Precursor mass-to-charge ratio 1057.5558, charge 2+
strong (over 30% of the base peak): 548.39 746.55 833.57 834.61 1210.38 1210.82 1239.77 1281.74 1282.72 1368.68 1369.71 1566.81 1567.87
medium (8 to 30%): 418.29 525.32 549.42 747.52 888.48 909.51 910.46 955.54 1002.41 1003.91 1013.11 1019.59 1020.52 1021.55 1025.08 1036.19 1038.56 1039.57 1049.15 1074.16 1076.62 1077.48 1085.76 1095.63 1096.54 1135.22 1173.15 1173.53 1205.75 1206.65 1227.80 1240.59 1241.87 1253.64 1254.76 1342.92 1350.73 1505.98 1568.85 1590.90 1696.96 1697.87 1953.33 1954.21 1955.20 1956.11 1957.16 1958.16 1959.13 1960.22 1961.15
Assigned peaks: 548.39 (y2 +PK[TMTpro]), 746.55 (y4 +PT), 833.57 (y5 +S), 1019.59 (y6 +W), 1076.62 (y7 +G), 1205.75 (y8 +E), 1696.96 (y12), 418.29 (b1 +[TMTpro]-I), 909.51 (b5), 1038.56 (b6 +E), 1095.63 (b7 +G), 1281.74 (b8 +W), 1368.68 (b9 +S), 1566.81 (b11 +PT), 1077.48 (b7-H2O), 1350.73 (b9-H2O), 1253.64 (a8), 549.42 (y2 isotope), 747.52 (y4 isotope), 834.61 (y5 isotope), 910.46 (b5 isotope), 1096.54 (b7 isotope), 1206.65 (y8 isotope), 1282.72 (b8 isotope), 1369.71 (b9 isotope), 1567.87 (b11 isotope)
Interpretation: [TMTpro]-ITC[Carbamidomethyl]TEEGWSPTPK[TMTpro] (confidence 0.99)
Molecular formula: C81[13C]14H150N18[15N]4O29S; Calculated monoisotopic mass: 2113.1011 Da; Mass error: -1.9 ppm; Explained intensity: 56%; Order not shown by the fragments: T2-E5, P10-T11, P12-K13

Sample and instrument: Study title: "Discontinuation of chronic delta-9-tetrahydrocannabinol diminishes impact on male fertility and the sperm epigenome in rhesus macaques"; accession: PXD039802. The sample was sourced from Macaca mulatta. Experimental condition: run type: fraction series; material: seminal fluid; mixed conditions: pre-THC, moderate THC, heavy THC and post-discontinuation samples plus pooled reference. The protease used was trypsin. Measurements were performed with Orbitrap Fusion as the instrument. Fragments were measured at unit resolution, so match them within 0.5 m/z.